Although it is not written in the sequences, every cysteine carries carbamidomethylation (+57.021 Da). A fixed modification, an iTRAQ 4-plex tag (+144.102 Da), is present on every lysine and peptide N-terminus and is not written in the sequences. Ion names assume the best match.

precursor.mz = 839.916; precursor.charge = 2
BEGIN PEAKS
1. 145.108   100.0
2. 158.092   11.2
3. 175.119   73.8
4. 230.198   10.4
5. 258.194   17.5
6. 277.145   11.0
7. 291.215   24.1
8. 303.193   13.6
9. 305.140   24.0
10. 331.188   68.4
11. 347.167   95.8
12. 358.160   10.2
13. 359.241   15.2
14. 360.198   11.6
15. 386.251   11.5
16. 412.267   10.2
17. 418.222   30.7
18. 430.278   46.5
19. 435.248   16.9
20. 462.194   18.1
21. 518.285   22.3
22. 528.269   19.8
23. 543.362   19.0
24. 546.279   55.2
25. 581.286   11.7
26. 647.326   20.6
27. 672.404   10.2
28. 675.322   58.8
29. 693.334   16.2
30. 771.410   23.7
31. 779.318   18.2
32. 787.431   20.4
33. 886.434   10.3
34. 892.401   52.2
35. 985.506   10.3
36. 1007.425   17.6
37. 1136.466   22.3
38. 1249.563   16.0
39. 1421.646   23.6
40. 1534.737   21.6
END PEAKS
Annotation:
145.108	intact tag
347.167	y3+
175.119	y1+
892.401	y8+
430.278	b3+
1421.646	y13+
1136.466	y10+
787.431	b6+
543.362	b4+
779.318	y7+
462.194	y4+
1007.425	y9+
258.194	b1+
1249.563	y11+
359.241	b2+
158.092	y1-NH3+
230.198	a1+
672.404	b5+
412.267	b3-H2O+
358.160	internal LED
Match: ITALEDISTEDGDR
Assignment confidence: very strong, 99%
Modifications: only the fixed ones | Formula: C66[13C]3H115N18[15N]O29 | Calculated monoisotopic mass: 1677.8179 Da | Matched intensity: 56% | Backbone bonds with an ion: 10 of 13 | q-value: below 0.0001 | Protein: Centromere/kinetochore protein zw10 homolog (Zw10, O54692) | Taxon: Mus musculus | Observed mass: 1677.817 Da | Order not shown by the fragments: S8-E10, G12-D13

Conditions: Taxonomy: Mus musculus. Recorded for this sample: material: sperm; itraq mix: Cmtm4 knockout and wild type. Digestion of the proteins employed trypsin. For these measurements the instrument was Q Exactive.